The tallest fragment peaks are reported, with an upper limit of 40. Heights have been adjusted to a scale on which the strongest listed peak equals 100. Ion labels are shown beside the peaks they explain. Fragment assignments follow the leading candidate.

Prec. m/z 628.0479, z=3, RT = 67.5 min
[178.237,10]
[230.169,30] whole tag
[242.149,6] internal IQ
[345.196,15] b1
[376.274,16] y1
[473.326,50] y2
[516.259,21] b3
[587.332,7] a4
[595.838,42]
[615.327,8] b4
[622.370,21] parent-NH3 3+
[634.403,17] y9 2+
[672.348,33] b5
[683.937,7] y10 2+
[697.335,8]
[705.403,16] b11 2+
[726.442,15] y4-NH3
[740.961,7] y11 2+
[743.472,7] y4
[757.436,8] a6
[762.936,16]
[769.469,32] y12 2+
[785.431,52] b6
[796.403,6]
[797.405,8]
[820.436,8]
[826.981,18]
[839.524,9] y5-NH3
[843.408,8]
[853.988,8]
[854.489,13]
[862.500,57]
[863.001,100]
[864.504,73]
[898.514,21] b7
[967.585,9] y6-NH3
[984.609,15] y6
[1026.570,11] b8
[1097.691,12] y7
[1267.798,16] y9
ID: [+229.1629]-DGNVGLIQLNRPK[+229.1629], very high, 99%
PTMs: a TMT 6/10/11-plex tag on the N-terminus and a TMT 6/10/11-plex tag on K13; Monoisotopic mass: 1881.1202 Da; Mass error: +0.9 ppm; Share of listed intensity explained: 55%; Protein: Enoyl-CoA hydratase, mitochondrial (A0ABI7X9J1); Position in protein: 268-280; Organism: Felis catus; Observed mass: 1881.122 Da; Order not fixed by the main ion series: N10-R11

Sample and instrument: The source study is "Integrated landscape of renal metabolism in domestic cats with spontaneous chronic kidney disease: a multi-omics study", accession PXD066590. Species: Felis catus. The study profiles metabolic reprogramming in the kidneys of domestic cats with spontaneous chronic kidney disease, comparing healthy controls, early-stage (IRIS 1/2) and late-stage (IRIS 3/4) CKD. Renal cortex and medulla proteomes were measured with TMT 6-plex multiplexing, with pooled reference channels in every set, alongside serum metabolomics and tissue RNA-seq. Sample conditions: material: kidney cortex. Digestion protease: trypsin. Mass spectrometer used: Orbitrap Fusion Lumos.